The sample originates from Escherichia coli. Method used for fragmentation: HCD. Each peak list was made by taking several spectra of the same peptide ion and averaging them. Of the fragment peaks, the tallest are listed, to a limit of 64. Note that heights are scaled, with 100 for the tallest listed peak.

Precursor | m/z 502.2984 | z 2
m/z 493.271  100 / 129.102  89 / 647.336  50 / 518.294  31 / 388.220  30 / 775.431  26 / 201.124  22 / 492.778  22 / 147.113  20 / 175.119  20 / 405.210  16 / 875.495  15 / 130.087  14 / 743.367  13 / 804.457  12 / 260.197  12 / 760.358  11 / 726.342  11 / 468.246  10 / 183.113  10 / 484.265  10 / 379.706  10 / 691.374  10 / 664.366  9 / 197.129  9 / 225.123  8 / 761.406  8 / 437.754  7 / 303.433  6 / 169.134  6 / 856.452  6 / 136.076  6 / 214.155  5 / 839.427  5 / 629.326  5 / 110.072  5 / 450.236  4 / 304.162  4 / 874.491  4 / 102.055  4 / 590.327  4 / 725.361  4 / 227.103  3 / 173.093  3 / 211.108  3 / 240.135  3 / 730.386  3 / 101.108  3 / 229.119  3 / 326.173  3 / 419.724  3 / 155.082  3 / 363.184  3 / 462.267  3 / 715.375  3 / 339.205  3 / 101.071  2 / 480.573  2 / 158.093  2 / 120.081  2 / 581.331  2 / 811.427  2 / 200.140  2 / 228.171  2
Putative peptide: KALTQSSLR
Assignment confidence: fairly high
Alternatives: none
Elemental formula: C42H78N14O14
Share of listed intensity explained: 11%
Residues the ladder does not order: S6-L8
Peak assignments:
mz,ion
101.07,imm Q
101.11,a1
158.09,y1-NH3
175.12,y1
183.11,b2-NH3
200.14,b2
462.27,y4
590.33,y5
691.37,y6
804.46,y7
875.50,y8